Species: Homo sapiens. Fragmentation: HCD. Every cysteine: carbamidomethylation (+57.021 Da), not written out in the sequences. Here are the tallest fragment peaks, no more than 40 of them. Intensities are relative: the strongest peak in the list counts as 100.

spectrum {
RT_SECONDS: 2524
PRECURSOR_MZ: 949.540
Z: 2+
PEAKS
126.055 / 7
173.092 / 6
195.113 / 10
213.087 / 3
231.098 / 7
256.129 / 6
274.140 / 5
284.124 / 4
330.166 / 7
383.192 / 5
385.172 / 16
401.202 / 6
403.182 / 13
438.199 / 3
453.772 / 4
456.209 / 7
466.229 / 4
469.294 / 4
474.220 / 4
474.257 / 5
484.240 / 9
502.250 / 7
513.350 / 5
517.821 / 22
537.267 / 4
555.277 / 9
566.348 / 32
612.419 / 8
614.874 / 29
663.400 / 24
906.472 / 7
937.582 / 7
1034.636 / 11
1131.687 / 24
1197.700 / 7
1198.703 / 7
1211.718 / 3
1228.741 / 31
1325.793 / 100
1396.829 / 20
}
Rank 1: TATEVAPPPPPVEVPIRK
Posterior probability: 99%
PTMs: none
Elemental formula: C87H144N22O25
Calculated monoisotopic mass: 1897.0673 Da
Explained intensity: 87%
Ions assigned:
  173.092 b2+
  195.113 int PP
  213.087 int TE-H2O
  231.098 int TE
  256.129 b3-H2O+
  274.140 b3+
  330.166 int TEV
  385.172 b4-H2O+
  401.202 int ATEV
  403.182 b4+
  474.257 a5+
  484.240 b5-H2O+
  502.250 b5+
  513.350 y4+
  517.821 y9++
  555.277 b6-H2O+
  566.348 y10++
  612.419 y5+
  614.874 y11++
  663.400 y12++
  937.582 y8+
  1034.636 y9+
  1131.687 y10+
  1211.718 y11-NH3+
  1228.741 y11+
  1325.793 y12+
  1396.829 y13+